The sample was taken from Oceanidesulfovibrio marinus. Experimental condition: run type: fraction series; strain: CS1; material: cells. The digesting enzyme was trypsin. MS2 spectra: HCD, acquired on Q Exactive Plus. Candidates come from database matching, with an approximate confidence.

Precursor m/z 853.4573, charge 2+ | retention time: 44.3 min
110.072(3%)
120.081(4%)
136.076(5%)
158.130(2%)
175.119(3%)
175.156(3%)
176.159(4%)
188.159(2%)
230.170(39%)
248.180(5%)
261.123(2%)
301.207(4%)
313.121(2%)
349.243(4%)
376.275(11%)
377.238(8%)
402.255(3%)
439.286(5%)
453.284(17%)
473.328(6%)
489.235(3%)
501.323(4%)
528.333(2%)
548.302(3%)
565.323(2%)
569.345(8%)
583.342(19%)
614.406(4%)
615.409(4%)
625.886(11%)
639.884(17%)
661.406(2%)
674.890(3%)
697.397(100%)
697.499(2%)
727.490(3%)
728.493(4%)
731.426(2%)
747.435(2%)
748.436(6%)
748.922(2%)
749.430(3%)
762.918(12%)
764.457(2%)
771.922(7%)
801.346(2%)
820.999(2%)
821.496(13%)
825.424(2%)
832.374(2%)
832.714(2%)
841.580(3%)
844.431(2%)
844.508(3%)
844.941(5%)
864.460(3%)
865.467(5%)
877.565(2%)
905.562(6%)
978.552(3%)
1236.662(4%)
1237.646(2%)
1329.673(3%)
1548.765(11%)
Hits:
* [TMT6plex]-FGNK[TMT6plex]PYIDMY	0.99
Modifications: a TMT 6/10/11-plex tag on the N-terminus and a TMT 6/10/11-plex tag on K4; Chemical formula: C75[13C]8H122N14[15N]2O20S; Calculated monoisotopic mass: 1704.8951 Da; Error: +2.9 ppm; Matched intensity: 54%; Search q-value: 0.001; Measured neutral mass: 1704.900 Da
Ions assigned: imm(F) (120.081); imm(Y) (136.076); tag ion (230.170); int PY (261.123); y2 (313.121); a1 (349.243); b1 (377.238); int PYID (489.235); b3 (548.302); b6++ (583.342); b7++ (639.884); b8++ (697.397); b9++ (762.918); y6 (801.346); precursor-NH3++ (844.941); a4 (877.565); b4 (905.562); y9 (1329.673)